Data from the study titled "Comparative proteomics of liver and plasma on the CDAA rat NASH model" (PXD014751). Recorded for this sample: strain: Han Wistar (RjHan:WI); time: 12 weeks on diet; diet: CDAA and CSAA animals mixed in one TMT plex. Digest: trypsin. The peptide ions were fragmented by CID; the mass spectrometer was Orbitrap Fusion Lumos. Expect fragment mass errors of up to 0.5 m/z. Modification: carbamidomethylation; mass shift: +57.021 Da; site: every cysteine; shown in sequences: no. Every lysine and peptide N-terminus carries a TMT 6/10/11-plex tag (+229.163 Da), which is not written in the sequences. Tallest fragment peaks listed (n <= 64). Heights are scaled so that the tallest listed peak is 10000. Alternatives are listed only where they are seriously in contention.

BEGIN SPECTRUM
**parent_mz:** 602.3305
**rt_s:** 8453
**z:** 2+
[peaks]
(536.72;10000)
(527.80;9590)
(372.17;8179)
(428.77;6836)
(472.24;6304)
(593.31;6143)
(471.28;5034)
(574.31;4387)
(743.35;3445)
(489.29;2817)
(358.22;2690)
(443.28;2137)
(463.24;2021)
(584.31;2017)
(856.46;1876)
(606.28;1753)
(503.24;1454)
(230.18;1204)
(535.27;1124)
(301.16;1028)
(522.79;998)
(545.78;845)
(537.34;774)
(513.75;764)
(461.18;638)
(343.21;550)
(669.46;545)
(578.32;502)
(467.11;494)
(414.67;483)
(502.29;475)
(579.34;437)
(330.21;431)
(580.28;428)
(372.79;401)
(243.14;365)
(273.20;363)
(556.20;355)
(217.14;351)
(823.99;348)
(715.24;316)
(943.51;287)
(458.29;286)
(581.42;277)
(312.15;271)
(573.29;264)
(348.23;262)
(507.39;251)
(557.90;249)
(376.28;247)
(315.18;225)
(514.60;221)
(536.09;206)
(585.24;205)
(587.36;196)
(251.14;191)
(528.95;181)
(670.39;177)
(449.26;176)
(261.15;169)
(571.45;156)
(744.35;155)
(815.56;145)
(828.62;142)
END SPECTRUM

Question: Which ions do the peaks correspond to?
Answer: 261.15 = y2 +EL, 348.23 = y3 +S, 461.18 = y4 +L, 535.27 = b3 +GTF, 606.28 = b4 +A, 743.35 = b5 +H, 372.17 = b5++, 856.46 = b6 +L, 428.77 = b6++, 943.51 = b7 +S, 472.24 = b7++, 536.72 = b8++ +E, 243.14 = y2-H2O, 330.21 = y3-H2O, 443.28 = y4-H2O, 463.24 = b7-H2O++, 507.39 = a3, 578.32 = a4, 593.31 = precursor-H2O++, 536.09 = b3 iso1, 744.35 = b5 iso1

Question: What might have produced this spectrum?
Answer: GTFAHLSEL
Reliability: 0.99